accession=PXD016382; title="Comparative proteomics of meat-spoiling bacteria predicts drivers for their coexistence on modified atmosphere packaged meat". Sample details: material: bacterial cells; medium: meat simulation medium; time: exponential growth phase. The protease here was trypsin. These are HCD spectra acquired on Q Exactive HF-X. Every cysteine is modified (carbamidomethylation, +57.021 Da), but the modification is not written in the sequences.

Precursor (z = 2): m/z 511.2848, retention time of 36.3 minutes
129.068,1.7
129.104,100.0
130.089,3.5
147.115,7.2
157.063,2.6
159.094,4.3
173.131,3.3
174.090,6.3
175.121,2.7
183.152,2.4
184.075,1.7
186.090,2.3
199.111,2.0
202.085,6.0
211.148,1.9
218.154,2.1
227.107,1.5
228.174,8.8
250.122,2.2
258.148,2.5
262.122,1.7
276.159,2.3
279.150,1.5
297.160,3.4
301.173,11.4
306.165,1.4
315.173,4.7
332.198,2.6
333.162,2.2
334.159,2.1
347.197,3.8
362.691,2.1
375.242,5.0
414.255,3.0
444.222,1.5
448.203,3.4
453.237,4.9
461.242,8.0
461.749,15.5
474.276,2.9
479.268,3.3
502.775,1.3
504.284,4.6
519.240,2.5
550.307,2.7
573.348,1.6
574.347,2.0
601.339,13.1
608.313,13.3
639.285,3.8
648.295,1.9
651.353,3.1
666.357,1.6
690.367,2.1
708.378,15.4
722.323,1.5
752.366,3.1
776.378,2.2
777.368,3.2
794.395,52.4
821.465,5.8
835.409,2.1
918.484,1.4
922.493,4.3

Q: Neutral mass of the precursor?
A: Applying (m/z − 1.00728) × 2 yields 1020.555 Da.

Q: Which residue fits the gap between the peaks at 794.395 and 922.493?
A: Gap: 128.098 | Match: lysine (K) | Residue mass: 128.095

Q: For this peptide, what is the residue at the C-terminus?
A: Lysine [K].

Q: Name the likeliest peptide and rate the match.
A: VKWFNAEK, probability 99%

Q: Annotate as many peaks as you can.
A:
- 129.104: y1-H2O
- 794.395: y6
- 461.749: y7^2+
- 608.313: y5
- 228.174: b2
- 461.242: y4
- 147.115: y1
- 453.237: y7-NH3^2+
- 922.493: y7
- 159.094: Imm-W
- 347.197: y3
- 130.089: y1-NH3
- 448.203: internal-WFN
- 777.368: y6-NH3
- 414.255: b3
- 519.240: internal-WFNA
- 258.148: y2-H2O
- 276.159: y2
- 333.162: internal-FNA
- 776.378: y6-H2O
- 211.148: b2-NH3
- 502.775: precursor-NH3^2+
Probable co-eluting peptide: NSLGTAFNAK [z=2] - b2 202.085, y2 218.154, b3 315.173, y3 332.198, y4 479.268, y5 550.307, y6 651.353, y7 708.378, y8 821.465